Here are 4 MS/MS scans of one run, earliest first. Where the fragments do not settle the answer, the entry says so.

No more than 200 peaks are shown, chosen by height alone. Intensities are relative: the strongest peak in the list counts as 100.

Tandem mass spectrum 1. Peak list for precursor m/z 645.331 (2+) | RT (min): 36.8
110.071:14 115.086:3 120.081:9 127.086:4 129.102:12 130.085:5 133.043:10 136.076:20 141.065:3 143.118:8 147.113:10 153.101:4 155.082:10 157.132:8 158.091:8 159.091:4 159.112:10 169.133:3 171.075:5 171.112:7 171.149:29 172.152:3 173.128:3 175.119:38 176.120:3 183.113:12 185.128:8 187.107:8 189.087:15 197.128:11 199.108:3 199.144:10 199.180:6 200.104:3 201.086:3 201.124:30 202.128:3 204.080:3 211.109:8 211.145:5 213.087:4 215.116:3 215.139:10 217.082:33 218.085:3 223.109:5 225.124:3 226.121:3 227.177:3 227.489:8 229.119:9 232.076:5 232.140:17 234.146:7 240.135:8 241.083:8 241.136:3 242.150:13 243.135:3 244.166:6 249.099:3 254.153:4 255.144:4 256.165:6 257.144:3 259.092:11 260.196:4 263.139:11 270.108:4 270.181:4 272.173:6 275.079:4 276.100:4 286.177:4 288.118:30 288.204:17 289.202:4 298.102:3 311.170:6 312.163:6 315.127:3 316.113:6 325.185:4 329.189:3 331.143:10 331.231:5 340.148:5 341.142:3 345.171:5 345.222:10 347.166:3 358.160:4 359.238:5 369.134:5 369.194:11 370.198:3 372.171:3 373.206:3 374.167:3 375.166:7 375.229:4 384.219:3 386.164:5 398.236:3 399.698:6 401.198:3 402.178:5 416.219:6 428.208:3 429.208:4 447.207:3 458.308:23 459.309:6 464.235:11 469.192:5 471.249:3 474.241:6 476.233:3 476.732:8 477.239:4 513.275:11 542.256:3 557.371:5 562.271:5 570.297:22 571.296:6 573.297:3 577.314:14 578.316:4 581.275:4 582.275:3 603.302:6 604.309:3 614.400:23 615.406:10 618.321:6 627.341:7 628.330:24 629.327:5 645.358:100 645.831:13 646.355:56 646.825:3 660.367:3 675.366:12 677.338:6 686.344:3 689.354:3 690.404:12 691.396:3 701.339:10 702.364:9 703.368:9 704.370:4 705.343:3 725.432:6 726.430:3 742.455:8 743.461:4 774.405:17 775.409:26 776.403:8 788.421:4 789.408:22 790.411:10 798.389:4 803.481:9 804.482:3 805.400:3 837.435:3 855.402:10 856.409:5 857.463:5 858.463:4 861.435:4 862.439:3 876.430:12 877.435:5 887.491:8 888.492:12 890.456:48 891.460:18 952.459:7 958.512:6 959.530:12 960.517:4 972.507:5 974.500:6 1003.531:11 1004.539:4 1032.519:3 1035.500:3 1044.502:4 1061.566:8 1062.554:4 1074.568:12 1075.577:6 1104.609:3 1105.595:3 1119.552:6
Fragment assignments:
- 175.12: y1
- 775.41: y7
- 288.20: y2
- 888.49: y8
- 959.53: y9
- 133.04: imm C(cam)
- 331.14: b3
- 143.12: a2
- 158.09: y1-17
- 171.11: b2
- 1119.55: y10
- 402.18: b4
- 375.23: y3
- 153.10: b2-18
- 176.12: y1 isotope
- 471.25: y9-18(2+)
- 686.34: y6-18
Plausible peptides: {"GLC(cam)AIAQ(deam)AESLR": "toss-up, 50%"}

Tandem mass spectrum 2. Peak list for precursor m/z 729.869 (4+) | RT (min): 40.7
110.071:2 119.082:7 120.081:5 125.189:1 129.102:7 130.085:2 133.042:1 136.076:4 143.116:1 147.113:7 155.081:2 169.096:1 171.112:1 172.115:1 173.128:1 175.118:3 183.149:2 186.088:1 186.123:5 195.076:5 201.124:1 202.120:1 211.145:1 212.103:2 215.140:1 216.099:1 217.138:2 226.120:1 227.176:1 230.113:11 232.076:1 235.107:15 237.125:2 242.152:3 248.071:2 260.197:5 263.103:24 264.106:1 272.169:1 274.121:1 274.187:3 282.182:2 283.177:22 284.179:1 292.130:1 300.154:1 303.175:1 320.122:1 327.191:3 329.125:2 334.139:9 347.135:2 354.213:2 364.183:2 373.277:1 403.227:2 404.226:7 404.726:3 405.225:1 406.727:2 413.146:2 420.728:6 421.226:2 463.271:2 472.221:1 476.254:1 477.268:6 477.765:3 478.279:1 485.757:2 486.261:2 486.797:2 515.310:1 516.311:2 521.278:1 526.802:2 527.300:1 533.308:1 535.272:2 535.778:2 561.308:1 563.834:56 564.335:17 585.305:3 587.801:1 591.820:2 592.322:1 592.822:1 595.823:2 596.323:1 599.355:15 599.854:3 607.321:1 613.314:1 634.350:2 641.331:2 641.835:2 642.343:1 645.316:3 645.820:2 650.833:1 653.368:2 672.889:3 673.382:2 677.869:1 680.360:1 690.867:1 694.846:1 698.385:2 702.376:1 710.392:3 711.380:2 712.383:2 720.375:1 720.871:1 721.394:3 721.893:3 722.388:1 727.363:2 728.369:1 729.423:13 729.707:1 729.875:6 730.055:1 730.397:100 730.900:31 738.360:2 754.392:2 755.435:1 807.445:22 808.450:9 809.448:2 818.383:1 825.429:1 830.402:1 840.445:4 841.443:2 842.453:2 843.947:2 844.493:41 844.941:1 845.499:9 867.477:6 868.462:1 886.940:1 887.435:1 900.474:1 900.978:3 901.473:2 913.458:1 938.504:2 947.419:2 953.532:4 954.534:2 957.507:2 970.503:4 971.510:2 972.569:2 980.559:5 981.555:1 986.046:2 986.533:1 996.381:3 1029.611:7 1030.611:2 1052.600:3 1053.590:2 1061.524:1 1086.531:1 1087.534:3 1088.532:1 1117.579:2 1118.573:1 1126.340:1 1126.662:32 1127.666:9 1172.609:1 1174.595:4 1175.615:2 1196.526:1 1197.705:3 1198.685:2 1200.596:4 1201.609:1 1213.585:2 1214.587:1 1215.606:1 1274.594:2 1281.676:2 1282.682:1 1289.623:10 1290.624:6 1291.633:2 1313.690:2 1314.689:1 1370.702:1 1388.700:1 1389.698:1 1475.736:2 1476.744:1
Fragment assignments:
- 807.45: y7
- 230.11: b2
- 1289.62: y11
- 808.45: y7 isotope
- 404.23: y7(2+)
- 1290.62: y11 isotope
- 120.08: imm F
- 136.08: imm Y
- 1174.60: y10
- 970.50: y8
- 175.12: y1
- 710.39: y6
- 274.19: y2
- 404.73: y7(2+) isotope
- 645.32: y11(2+)
- 327.19: y5(2+)
- 727.36: internal PLQHHN
- 516.31: y4
- 809.45: y7 2nd isotope
- 591.82: b10(2+)
- 110.07: imm H
- 1291.63: y11 2nd isotope
- 645.82: y11(2+) isotope
- 971.51: y8 isotope
- 535.78: b9(2+) isotope
- 329.13: internal VC(cam)S-18
- 535.27: b9(2+)
- 1475.74: y13
- 485.76: y8(2+)
- 212.10: b2-18
- 738.36: y13(2+)
- 653.37: y5
- 1117.58: y9
- 403.23: y3
- 347.14: internal VC(cam)S
- 486.26: y8(2+) isotope
- 320.12: internal N(deam)GF
- 478.28: internal HNLL
- 1388.70: y12
- 202.12: y3(2+)
- 1389.70: y12 isotope
- 1118.57: y9 isotope
- 592.32: b10(2+) isotope
- 818.38: y14(2+)
- 592.82: b10(2+) 2nd isotope
- 587.80: y10(2+)
- 405.23: internal PGHI
- 694.85: y12(2+)
- 133.04: imm C(cam)
- 1476.74: y13 isotope
- 728.37: internal PLQHHN isotope
Plausible peptides: {"TQPLQHHNLLVC(cam)SVN(deam)GFYPGHIEVR": "near certain, 99%"}
Monoisotopic mass: 2915.4501 Da
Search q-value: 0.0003

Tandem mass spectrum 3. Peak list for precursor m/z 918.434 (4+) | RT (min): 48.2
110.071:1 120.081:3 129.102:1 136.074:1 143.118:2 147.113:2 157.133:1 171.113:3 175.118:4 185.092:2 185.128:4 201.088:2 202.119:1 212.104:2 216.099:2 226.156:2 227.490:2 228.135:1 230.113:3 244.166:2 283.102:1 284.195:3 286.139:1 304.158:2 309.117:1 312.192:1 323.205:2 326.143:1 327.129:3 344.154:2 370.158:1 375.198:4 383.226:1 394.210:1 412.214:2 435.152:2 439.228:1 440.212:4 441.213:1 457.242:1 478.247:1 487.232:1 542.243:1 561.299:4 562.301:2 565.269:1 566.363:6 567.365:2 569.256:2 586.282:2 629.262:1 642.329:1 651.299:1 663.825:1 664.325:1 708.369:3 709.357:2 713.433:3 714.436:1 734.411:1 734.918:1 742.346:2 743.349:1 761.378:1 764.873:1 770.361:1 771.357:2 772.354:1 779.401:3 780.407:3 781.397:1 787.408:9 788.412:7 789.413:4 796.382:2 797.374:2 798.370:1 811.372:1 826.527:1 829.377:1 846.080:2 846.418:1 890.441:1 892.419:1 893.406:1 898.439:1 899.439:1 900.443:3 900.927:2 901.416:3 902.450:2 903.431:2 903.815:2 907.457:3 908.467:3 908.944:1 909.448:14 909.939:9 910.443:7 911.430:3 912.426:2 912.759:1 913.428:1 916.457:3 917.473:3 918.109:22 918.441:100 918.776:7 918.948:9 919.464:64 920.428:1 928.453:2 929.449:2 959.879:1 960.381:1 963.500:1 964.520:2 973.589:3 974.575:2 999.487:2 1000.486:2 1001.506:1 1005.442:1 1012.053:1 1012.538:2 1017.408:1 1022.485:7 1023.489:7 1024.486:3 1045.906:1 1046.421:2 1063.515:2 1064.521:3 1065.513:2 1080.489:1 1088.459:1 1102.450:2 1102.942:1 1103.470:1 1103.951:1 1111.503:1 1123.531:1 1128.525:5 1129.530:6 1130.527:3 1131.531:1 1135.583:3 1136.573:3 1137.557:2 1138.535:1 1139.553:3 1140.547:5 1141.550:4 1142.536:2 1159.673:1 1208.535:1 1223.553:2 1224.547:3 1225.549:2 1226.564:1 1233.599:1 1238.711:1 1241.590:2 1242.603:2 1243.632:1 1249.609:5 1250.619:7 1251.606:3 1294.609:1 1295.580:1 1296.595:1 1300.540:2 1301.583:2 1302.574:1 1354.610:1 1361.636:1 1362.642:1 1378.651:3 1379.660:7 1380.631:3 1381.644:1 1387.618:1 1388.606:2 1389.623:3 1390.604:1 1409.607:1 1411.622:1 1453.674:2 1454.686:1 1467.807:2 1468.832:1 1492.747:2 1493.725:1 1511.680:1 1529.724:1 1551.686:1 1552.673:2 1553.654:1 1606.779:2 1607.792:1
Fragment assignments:
- 566.36: y5
- 120.08: imm F
- 171.11: b2
- 973.59: y8
- 713.43: y6
- 147.11: y1
- 143.12: a2
- 567.37: y5 isotope
- 244.17: y2
- 1102.45: b19(2+)
- 226.16: y2-18
- 1467.81: y14
- 286.14: b3
- 734.41: y14(2+)
- 826.53: y7
- 714.44: y6 isotope
- 1045.91: b18(2+)
- 1238.71: y11-18
- 734.92: y14(2+) isotope
- 1012.05: y19(2+)
- 1159.67: y10
- 129.10: y1-18
Plausible peptides: {"AVDPTC(cam)KPSPC(cam)DC(cam)C(cam)PPPELPGGPSVFIFPPKPK with a sodium ion in place of a proton (+21.982 Da) (unlocalised)": "toss-up, 40%"}

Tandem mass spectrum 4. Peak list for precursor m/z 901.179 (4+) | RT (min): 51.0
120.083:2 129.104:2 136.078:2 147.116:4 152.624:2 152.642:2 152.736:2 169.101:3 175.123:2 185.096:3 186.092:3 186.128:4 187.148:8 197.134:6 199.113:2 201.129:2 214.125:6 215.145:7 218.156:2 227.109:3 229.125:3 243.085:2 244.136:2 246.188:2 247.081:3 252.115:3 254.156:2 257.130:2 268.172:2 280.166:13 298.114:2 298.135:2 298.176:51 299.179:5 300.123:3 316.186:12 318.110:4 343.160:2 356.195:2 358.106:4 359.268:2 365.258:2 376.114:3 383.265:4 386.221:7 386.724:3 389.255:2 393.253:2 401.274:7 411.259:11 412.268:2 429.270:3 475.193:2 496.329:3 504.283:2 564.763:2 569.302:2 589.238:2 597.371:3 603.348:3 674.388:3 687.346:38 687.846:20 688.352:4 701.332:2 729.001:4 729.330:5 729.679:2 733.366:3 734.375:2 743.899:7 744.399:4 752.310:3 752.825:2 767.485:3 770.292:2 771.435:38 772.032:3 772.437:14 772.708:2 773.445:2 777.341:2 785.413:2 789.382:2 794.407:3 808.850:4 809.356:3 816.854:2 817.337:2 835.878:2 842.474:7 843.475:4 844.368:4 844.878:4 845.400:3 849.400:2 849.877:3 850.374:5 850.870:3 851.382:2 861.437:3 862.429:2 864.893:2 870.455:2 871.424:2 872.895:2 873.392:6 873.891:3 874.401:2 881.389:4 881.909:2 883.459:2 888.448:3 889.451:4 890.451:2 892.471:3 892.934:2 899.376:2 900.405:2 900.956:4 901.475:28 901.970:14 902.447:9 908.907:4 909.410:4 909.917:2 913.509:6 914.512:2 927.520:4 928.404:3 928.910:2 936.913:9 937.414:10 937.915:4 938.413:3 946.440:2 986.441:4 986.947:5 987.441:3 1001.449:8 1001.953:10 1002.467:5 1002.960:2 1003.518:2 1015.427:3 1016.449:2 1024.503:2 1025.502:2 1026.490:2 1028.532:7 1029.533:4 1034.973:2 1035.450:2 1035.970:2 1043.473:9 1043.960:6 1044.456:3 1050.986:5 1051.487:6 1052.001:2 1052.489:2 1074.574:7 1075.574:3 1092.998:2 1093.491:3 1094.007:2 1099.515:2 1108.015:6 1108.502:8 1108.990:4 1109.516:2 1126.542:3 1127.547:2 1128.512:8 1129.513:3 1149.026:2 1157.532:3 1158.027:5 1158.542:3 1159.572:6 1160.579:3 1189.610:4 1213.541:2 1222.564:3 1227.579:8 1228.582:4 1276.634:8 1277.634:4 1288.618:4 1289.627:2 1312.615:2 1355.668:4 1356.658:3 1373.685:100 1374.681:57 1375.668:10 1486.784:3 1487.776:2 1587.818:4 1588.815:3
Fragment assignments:
- 771.44: y7
- 772.44: y7 isotope
- 1001.95: b17(2+) isotope
- 1001.45: b17(2+)
- 842.47: y8
- 386.22: y7(2+)
- 1028.53: y10
- 1159.57: y11
- 873.39: b14(2+)
- 1108.02: b19(2+)
- 913.51: y9
- 1051.49: b18(2+) isotope
- 1158.03: b20(2+) isotope
- 1050.99: b18(2+)
- 1288.62: y12
- 908.91: b15(2+)
- 909.41: b15(2+) isotope
- 1029.53: y10 isotope
- 318.11: internal MDA
- 358.11: internal EMD-18
- 843.48: y8 isotope
- 1157.53: b20(2+)
- 1160.58: y11 isotope
- 386.72: y7(2+) isotope
- 873.89: b14(2+) isotope
- 772.03: b20(3+)
- 674.39: y6
- 603.35: y5
- 928.40: b16-18(2+)
- 376.11: internal EMD
- 1289.63: y12 isotope
- 343.16: b8(3+)
- 909.92: b15(2+) 2nd isotope
- 773.45: y7 2nd isotope
- 816.85: b13(2+)
- 389.26: y3
- 504.28: y4
- 914.51: y9 isotope
- 1213.54: b21-17(2+)
- 752.83: b12(2+)
- 928.91: b16-18(2+) isotope
- 120.08: imm F
- 356.20: internal NQL
- 1099.52: b19-17(2+)
- 864.89: b14-17(2+)
- 1149.03: b20-17(2+)
Plausible peptides: {"KN(deam)HEEEMKEFSNQLAGQVNVEMDAAPAVDLTR": "toss-up, 45%", "KNHEEEMKEFSN(deam)QLAGQVNVEMDAAPAVDLTR": "long shot, 35%", "KNHEEEMKEFSNQ(deam)LAGQVNVEMDAAPAVDLTR": "long shot, 5%"}
These differ only in where the modification sits.
From protein: KRT15 protein (KRT15, Q17QL7)

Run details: The biological source of the sample is Bos taurus. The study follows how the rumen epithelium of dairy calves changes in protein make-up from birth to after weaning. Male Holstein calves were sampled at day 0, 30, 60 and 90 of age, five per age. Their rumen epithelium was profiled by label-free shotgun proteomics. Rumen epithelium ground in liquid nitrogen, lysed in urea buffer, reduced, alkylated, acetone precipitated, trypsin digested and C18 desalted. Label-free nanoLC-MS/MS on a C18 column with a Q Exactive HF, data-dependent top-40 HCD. Sample conditions: strain: Holstein; material: rumen epithelium. enzyme=trypsin. Precursors were fragmented using HCD; instrument: Q Exactive HF.